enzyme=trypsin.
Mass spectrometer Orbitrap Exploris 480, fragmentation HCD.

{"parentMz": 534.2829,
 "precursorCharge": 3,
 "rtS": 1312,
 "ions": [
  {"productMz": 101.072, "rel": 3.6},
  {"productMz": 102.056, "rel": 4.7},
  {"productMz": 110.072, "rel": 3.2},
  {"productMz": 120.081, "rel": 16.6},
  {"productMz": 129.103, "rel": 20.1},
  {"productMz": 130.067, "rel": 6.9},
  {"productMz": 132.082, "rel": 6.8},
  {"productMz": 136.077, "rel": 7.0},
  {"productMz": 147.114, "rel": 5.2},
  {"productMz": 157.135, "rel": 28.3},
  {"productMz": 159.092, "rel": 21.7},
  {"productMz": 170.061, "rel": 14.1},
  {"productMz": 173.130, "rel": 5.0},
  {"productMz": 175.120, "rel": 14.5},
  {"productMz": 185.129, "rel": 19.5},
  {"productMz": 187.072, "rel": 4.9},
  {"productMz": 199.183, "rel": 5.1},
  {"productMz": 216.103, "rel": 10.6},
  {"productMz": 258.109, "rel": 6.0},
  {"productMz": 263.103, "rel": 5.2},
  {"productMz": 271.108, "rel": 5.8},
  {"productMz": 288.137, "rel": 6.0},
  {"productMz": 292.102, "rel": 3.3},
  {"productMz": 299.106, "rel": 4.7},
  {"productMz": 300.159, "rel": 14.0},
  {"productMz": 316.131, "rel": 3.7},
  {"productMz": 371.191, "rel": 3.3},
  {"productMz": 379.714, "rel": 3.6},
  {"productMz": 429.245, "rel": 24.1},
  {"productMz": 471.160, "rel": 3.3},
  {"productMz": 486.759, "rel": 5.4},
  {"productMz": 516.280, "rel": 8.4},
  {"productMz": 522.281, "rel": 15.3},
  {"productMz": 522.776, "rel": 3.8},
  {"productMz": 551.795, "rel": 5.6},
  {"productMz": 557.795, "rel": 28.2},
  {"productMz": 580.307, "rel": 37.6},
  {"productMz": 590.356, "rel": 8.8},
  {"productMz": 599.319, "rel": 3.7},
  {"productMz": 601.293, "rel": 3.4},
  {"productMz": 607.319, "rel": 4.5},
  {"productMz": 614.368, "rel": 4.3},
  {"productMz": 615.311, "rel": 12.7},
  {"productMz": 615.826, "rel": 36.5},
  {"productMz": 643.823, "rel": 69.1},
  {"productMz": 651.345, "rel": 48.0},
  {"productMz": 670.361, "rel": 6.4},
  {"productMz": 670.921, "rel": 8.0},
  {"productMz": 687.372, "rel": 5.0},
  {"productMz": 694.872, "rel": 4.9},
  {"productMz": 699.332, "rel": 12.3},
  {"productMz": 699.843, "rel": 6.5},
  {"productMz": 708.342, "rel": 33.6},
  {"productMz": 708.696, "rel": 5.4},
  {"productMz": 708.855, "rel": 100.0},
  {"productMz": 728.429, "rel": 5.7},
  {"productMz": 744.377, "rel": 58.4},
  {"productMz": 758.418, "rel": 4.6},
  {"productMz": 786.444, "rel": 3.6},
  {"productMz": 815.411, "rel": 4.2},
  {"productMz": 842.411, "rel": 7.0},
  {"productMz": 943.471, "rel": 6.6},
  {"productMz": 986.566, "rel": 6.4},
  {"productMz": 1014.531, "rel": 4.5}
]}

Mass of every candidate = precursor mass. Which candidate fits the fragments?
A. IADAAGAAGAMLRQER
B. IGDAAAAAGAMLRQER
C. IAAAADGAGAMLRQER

The answer is A. Matching b and y ions: 11 for A, 4 for B and 5 for C.

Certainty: very strong, 99%
Peak identities:
immonium Q	101.072
immonium E	102.056
a_2	157.135
y_1	175.120
b_2	185.129
internal AD	187.072
internal QE	258.109
b_3	300.159
b_4	371.191
y_9(2+)	516.280
y_10(2+)	551.795
y_11(2+)	580.307
y_12(2+)	615.826
y_13(2+)	651.345
y_14(2+)	708.855
y_15(2+)	744.377